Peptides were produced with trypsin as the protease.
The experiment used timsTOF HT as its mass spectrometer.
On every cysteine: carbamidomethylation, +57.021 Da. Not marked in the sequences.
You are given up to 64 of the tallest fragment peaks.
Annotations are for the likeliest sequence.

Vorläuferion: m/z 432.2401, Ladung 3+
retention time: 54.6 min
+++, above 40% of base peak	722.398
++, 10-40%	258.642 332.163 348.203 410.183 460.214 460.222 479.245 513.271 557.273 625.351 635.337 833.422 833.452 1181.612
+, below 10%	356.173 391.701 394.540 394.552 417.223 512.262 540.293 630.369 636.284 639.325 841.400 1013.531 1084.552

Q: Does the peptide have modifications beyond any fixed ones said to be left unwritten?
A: No, there is none to report.

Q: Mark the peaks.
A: y4 = 512.26; y5 = 625.35; y6 = 722.40; y8 = 1013.53; y9 = 1084.55; y10 = 1181.61; y10^3 = 394.54; y7-NH3 = 833.42; y7-NH3^2 = 417.22; int PIH = 348.20; int PAYQ = 460.21; int PIHM = 479.25; int PAYQP = 557.27

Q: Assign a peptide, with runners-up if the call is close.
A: LPAYQPIHMPK, confident